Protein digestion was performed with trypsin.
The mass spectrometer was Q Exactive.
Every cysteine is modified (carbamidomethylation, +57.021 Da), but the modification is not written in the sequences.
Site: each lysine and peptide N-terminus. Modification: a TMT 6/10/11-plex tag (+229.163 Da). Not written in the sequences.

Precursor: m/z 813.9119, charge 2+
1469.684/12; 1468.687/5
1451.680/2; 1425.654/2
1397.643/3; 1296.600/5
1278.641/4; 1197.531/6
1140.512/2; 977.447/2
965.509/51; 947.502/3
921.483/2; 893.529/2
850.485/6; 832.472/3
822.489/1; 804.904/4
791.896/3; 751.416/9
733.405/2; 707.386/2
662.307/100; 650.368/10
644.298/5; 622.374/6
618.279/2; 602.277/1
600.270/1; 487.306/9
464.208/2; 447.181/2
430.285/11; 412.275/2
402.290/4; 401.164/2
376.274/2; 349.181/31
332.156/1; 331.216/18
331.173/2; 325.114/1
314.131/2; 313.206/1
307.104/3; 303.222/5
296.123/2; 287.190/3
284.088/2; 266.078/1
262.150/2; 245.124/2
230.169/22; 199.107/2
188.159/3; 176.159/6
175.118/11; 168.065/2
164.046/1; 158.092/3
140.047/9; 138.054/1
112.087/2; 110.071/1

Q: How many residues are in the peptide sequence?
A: Residue count: 13.

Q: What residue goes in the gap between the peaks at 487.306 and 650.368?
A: The interval measures 163.062 and matches tyrosine (Y), residue mass 163.063.

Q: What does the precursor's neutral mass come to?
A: It comes to 1625.809 Da, via (m/z − 1.00728) × 2.

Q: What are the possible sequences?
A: TVGYTVDPTDSSR - very strong, 99%

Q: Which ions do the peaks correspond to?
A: 662.307 is y6; 965.509 is b7; 349.181 is y3; 230.169 is cleaved tag; 331.216 is b1; 175.118 is y1; 430.285 is b2; 650.368 is b4; 487.306 is b3; 751.416 is b5; 1197.531 is y11; 622.374 is a4; 850.485 is b6; 303.222 is a1; 644.298 is y6-H2O; 1296.600 is y12; 1278.641 is b10; 402.290 is a2; 804.904 is parent-H2O++; 158.092 is y1-NH3; 832.472 is b6-H2O; 947.502 is b7-H2O; 245.124 is y2-NH3; 314.131 is internal-DPT; 112.087 is immonium R-NH3; 464.208 is y4; 412.275 is b2-H2O; 977.447 is y9; 331.173 is y3-H2O; 296.123 is internal-DPT-H2O; 262.150 is y2; 447.181 is y4-NH3; 733.405 is b5-H2O; 1140.512 is y10; 401.164 is internal-PTDS; 199.107 is internal-PT; 822.489 is a6; 332.156 is y3-NH3

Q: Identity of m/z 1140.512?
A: The peak at m/z 1140.512 is assigned to y10, which represents the last 10 residues (YTVDPTDSSR), charge 1+.

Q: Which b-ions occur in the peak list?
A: b1, b2, b3, b4, b5, b6, b7 and b10.

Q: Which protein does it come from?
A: EGF-like domain-containing protein (NEMVEDRAFT_v1g213913, A7SKZ9), residues 180 to 192.